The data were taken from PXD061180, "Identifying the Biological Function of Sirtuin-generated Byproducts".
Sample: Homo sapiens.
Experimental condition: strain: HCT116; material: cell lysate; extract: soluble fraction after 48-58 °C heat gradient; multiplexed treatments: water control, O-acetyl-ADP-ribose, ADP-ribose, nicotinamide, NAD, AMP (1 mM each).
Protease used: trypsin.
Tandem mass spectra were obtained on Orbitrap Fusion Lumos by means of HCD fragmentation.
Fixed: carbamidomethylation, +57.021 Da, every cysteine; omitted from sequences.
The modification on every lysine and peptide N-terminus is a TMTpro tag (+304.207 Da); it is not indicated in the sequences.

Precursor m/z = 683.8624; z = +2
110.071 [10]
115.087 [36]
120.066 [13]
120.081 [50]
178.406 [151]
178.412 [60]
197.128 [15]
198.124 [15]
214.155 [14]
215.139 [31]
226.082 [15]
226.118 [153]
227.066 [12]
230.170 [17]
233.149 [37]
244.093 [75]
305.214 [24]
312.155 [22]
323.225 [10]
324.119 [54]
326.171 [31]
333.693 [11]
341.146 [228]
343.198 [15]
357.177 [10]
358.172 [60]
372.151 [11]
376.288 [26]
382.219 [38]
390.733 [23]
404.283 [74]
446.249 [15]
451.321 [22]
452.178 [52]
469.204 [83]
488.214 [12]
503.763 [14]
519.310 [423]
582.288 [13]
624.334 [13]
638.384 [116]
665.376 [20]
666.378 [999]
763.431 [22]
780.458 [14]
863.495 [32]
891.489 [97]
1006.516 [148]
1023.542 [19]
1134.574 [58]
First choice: VDFPQDQLT (99%)
Formula: C55[13C]7H96N12[15N]2O20 | Precursor error: +0.1 ppm | Peptide ends: one end was not made by the enzyme | Residues the ladder does not order: none
Ion assignments:
ion	m/z
b3	666.378
b2	519.310
int(PQD)	341.146
int(PQ)	226.118
b6	1006.516
a3	638.384
b5	891.489
int(PQDQ)	469.204
int(QD)	244.093
b1	404.283
b7	1134.574
F immonium	120.081
y2	233.149
a5	863.495
y2-H2O	215.139
a1	376.288
intact tag	305.214
b4	763.431
int(PQ-CO)	198.124
y3-H2O	343.198
int(PQDQL)	582.288
y1	120.066
int(DFPQ)	488.214
int(QDQ)	372.151
int(DQL)	357.177